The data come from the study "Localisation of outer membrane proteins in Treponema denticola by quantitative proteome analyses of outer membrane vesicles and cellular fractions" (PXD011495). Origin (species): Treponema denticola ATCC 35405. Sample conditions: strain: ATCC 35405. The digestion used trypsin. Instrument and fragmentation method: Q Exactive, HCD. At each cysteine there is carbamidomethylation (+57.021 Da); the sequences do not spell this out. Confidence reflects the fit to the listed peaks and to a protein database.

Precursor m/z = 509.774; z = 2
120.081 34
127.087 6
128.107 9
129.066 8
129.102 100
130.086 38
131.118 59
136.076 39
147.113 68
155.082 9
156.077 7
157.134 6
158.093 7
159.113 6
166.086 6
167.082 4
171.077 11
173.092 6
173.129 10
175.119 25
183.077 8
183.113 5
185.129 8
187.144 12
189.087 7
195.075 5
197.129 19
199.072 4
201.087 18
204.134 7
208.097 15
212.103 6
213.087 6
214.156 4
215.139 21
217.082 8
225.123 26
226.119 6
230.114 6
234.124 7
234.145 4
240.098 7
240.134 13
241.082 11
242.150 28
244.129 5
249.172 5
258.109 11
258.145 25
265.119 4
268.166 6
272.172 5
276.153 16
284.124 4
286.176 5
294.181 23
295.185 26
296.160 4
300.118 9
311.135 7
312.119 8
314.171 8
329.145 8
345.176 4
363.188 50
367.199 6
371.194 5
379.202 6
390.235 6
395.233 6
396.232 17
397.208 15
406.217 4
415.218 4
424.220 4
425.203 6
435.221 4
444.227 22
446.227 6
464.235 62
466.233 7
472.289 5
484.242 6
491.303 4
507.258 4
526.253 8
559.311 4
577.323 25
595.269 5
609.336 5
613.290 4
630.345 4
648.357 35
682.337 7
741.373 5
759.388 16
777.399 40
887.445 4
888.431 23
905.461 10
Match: IQEALTSEK, probability 99%
Modifications: none | Chemical formula: C43H75N11O17 | Monoisotopic mass: 1017.5342 Da | Matched intensity: 50% | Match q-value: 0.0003 | Source protein: Lipoprotein, putative (TDE_1356, Q73N00) | Taxon: Treponema denticola | Precursor neutral mass: 1017.533 Da
Peak annotations: 129.10 = y1-H2O, 130.09 = y1-NH3, 147.11 = y1, 214.16 = a2, 225.12 = b2-NH3, 242.15 = b2, 258.15 = y2-H2O, 268.17 = internal ALT-H2O, 276.15 = y2, 286.18 = internal ALT, 296.16 = internal EAL-H2O, 311.14 = internal QEA-H2O, 314.17 = internal EAL, 329.15 = internal QEA, 345.18 = y3-H2O, 363.19 = y3, 371.19 = b3, 415.22 = internal EALT, 424.22 = b4-H2O, 425.20 = b4-NH3, 444.23 = y8-H2O^2+, 446.23 = y4-H2O, 464.24 = y4, 559.31 = y5-H2O, 577.32 = y5, 630.35 = y6-H2O, 648.36 = y6, 759.39 = y7-H2O, 777.40 = y7, 887.45 = y8-H2O, 888.43 = y8-NH3, 905.46 = y8